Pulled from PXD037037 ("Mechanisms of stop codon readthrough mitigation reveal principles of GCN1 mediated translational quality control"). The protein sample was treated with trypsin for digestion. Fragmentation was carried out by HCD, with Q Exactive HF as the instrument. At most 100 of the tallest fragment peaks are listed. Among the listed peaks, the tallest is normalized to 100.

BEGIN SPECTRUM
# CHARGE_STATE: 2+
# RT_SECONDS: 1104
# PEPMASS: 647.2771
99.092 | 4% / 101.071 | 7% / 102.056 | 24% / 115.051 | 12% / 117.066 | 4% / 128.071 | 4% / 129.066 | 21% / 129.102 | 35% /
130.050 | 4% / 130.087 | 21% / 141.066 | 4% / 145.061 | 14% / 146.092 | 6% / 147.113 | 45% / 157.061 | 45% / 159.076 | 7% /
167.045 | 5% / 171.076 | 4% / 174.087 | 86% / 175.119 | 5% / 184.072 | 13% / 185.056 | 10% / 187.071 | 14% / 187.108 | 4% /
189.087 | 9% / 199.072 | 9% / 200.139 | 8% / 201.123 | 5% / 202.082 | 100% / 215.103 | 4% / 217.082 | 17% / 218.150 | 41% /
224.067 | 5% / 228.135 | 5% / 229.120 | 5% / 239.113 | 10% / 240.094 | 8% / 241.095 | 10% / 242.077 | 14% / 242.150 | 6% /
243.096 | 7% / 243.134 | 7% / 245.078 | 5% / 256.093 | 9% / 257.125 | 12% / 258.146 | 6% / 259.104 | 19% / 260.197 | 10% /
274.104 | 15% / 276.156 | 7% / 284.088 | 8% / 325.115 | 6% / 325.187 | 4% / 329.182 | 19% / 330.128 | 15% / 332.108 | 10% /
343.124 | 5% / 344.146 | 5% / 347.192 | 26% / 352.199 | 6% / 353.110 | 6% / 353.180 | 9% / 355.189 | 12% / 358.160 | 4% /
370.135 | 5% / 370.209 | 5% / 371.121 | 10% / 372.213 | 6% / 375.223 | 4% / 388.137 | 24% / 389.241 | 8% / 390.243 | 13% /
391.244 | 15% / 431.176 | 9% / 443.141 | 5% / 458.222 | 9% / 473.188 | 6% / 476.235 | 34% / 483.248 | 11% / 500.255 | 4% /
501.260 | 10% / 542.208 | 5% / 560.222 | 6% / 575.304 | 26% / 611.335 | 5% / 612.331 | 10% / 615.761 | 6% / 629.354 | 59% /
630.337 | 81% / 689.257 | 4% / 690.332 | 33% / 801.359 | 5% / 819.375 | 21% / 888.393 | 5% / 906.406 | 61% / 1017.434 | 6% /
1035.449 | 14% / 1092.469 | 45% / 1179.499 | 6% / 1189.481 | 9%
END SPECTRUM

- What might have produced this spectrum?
  NSGESEDVEEAK (99%)

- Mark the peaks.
  102.056 = E immonium | 117.066 = int. SG-CO | 129.102 = y1-H2O | 130.087 = y1-NH3 | 145.061 = int. SG | 147.113 = y1 | 159.076 = int. GE-CO | 174.087 = a2 | 184.072 = b2-H2O | 185.056 = b2-NH3 | 187.071 = int. GE | 187.108 = int. DV-CO | 189.087 = int. ES-CO | 199.072 = int. ES-H2O | 200.139 = y2-H2O | 201.123 = y2-NH3 | 202.082 = b2 | 215.103 = int. DV | 217.082 = int. ES | 218.150 = y2 | 229.120 = int. VE | 241.095 = b3-H2O | 242.077 = b3-NH3 | 245.078 = int. ED | 256.093 = int. SGE-H2O | 259.104 = b3 | 274.104 = int. SGE | 329.182 = y3-H2O | 330.128 = int. EEA | 332.108 = int. SED | 344.146 = int. EDV | 347.192 = y3 | 358.160 = int. VEE | 370.135 = b4-H2O | 371.121 = b4-NH3 | 431.176 = int. SEDV | 458.222 = y4-H2O | 473.188 = int. EDVE | 476.235 = y4 | 575.304 = y5 | 690.332 = y6 | 801.359 = y7-H2O | 819.375 = y7 | 888.393 = y8-H2O | 906.406 = y8 | 1017.434 = y9-H2O | 1035.449 = y9 | 1092.469 = y10 | 1179.499 = y11

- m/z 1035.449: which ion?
  The identity of the m/z 1035.449 peak is y9: the last 9 residues (ESEDVEEAK), charge 1+.

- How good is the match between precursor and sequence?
  +2.2 ppm, based on a calculated m/z of 647.2757.

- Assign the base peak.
  m/z 202.082 is assigned as b2, that is, the first 2 residues (NS), charge 1+.